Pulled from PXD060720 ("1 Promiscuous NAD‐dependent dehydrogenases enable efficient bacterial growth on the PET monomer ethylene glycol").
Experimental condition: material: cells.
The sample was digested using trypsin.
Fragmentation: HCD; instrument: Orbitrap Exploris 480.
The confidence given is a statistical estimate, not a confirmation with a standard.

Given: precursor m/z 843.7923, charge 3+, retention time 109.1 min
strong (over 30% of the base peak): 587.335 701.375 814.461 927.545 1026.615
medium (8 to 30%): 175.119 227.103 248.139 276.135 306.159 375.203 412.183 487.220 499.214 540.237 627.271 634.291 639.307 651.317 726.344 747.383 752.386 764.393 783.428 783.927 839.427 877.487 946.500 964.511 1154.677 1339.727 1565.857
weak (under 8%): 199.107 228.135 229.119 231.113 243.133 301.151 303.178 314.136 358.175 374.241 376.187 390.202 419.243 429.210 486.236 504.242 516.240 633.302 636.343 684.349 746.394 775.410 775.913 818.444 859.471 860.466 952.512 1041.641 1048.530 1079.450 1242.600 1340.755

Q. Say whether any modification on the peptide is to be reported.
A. None to report.

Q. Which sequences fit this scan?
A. QFVEFLLSPEGQQVLLNPAIMR
Confidence: 0.99
Alternatives: none

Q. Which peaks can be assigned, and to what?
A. y8 = 927.545, y7 = 814.461, y6 = 701.375, y5 = 587.335, y9 = 1026.615, y10 = 1154.677, PEGQ internal = 412.183, b7 = 877.487, PE internal = 227.103, b6 = 764.393, y14^2 M+1 = 783.927, b8 = 964.511, b8-H2O = 946.500, b4-NH3 = 487.220, y14^2 = 783.428, b5-NH3 = 634.291, b5 = 651.317, y2 = 306.159, b3 = 375.203, PEGQQV internal = 639.307, y1 = 175.119, b2 = 276.135, y14 = 1565.857, a2 = 248.139, VE internal = 229.119, b4-H2O = 486.236, b3-NH3 = 358.175, b5-H2O = 633.302, PE-CO internal = 199.107, y3 = 419.243, SPE internal = 314.136, b7-NH3 = 860.466, QV internal = 228.135, EFL internal = 390.202, FVE internal = 376.187, b6-H2O = 746.394, FLL internal = 374.241, y6-NH3 = 684.349, b4 = 504.242, b7-H2O = 859.471